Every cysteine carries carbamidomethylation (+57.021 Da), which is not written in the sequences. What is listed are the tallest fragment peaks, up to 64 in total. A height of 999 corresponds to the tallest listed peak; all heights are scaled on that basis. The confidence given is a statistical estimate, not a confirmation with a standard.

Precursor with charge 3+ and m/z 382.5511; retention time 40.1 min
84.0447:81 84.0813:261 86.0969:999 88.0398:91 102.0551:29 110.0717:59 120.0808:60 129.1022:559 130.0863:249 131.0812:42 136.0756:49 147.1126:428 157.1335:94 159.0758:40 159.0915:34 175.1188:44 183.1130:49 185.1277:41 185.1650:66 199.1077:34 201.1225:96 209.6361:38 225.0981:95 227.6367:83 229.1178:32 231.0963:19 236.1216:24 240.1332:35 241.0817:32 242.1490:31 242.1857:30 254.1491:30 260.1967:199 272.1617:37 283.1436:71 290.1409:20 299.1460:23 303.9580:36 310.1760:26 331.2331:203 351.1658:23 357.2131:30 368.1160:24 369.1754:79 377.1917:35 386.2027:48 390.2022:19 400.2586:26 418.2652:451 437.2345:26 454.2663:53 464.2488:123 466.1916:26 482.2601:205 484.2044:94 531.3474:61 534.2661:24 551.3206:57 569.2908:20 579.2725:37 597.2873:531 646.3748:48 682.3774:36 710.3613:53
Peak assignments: 147.1126 y1, 260.1967 y2, 331.2331 y3, 418.2652 y4, 209.6361 y4^2, 531.3474 y5, 646.3748 y6, 129.1022 y1-H2O, 130.0863 y1-NH3, 242.1857 y2-H2O, 400.2586 y4-H2O, 201.1225 y4-NH3^2, 241.0817 b2-H2O, 369.1754 b3-H2O, 482.2601 b4-H2O, 597.2873 b5-H2O, 299.1460 b5-H2O^2, 102.0551 a1, 231.0963 a2, 131.0812 internal SA-CO, 157.1335 internal AI-CO, 159.0758 internal SA, 185.1277 internal AI, 229.1178 internal ID, 254.1491 internal LSA-H2O, 272.1617 internal LSA, 357.2131 internal KID, 84.0447 immonium E-H2O, 84.0813 immonium K-NH3, 86.0969 immonium L/I, 88.0398 immonium D
Peptide candidates:
  EEKIDLSAIK: 99%
Elemental formula: C50H88N12O18
Monoisotopic mass: 1144.6340 Da
Precursor mass error: -2.2 ppm
Matched intensity: 77%
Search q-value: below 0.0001

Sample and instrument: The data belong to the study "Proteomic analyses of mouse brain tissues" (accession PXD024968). Organism(s): Mus musculus. Protein cleavage by trypsin. MS/MS on Q Exactive HF, fragmentation by HCD.